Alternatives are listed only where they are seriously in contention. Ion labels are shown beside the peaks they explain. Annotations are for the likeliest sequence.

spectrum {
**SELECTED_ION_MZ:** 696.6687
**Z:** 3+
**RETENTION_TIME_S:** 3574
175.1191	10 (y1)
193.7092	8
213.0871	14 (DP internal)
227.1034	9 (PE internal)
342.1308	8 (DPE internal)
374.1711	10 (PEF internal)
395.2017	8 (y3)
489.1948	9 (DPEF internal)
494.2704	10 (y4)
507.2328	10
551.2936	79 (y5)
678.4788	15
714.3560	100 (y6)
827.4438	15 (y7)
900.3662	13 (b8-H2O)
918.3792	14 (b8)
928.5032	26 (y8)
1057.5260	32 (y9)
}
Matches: {"QVDPEFDSIETLYGVGYR": "confident"}
Chemical formula: C94H138N22O32
Calculated mass: 2086.9848 Da
Matched intensity: 92%
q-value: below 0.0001
Protein's organism: Caulobacter vibrioides
Measured neutral mass: 2086.984 Da
Residues whose order the peaks leave open: Q1-S8, G16-Y17

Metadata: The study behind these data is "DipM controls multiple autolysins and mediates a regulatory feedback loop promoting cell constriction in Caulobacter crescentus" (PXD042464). organism=Caulobacter vibrioides. The sample: strain: NA1000 derivative; material: cells; extract: anti-FLAG co-immunoprecipitation after formaldehyde crosslinking. Digestion: trypsin. Measured on Q Exactive Plus (HCD).